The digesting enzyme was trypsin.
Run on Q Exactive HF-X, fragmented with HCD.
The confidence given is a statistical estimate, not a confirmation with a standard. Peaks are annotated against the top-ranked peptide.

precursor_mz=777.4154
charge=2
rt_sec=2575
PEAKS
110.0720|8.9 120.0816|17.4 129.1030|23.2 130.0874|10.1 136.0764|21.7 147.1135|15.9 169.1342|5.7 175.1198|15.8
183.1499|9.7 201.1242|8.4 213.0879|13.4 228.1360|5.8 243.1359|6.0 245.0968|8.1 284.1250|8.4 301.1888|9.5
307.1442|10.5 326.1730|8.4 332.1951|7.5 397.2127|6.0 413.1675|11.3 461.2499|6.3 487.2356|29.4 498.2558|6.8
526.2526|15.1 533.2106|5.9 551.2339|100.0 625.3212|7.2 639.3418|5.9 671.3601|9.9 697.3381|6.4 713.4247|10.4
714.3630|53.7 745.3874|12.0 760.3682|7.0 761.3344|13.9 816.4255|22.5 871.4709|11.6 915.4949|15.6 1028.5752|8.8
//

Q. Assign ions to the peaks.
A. 129.1030 (y(1)-H2O), 130.0874 (y(1)-NH3), 147.1135 (y(1)), 183.1499 (a(2)), 228.1360 (internal-VAG), 284.1250 (internal-PDA), 326.1730 (b(3)), 332.1951 (y(3)), 397.2127 (b(4)), 413.1675 (internal-PDAE), 498.2558 (a(5)), 526.2526 (b(5)), 625.3212 (internal-PDAELV), 639.3418 (b(6)), 745.3874 (y(7)), 816.4255 (y(8)), 915.4949 (y(9)), 1028.5752 (y(10))

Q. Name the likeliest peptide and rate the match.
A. LPDAELVAGNLEANK, 0.99

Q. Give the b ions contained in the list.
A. b3, b4, b5 and b6.